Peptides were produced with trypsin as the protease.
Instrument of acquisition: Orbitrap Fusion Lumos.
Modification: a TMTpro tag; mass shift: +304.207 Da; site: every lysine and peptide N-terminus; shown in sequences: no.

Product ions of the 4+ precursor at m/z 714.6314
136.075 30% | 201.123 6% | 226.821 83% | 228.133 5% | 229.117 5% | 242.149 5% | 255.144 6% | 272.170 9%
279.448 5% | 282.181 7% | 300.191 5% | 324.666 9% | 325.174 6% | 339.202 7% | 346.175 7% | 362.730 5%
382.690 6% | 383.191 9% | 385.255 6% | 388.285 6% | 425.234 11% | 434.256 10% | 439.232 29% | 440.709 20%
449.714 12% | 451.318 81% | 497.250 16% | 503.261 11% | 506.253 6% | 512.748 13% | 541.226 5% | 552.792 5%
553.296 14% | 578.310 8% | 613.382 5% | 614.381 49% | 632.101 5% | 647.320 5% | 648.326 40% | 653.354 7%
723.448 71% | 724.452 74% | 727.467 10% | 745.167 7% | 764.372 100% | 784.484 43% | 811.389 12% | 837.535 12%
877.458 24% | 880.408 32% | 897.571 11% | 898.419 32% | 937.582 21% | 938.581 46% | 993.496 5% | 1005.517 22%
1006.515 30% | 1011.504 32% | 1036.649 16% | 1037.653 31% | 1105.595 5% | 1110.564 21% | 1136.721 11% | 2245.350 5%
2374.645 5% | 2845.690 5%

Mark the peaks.
- 451.318: y1+ +K
- 614.381: y2+ +Y
- 727.467: y3+ +L
- 784.484: y4+ +G
- 897.571: y5+ +L
- 648.326: b3+ +NND
- 811.389: b4+ +Y
- 898.419: b5+ +S
- 1011.504: b6+ +L
- 1110.564: b7+ +V
- 880.408: b5-H2O+
- 993.496: b6-H2O+
- 282.181: internal SLV-H2O
- 300.191: internal SLV
- 136.075: Imm-Y

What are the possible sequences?
NNDYSLVYTVENNQLGLYK, probability 99%
Looks chimeric with: ESGADIQVVTLPVAAIPR [z=3] - y2+ 272.170, y3+ 385.255, b3+ 578.310, y7+ 723.448, b5+ 764.372, b6+ 877.458, y9+ 937.582, b7+ 1005.517, y10+ 1036.649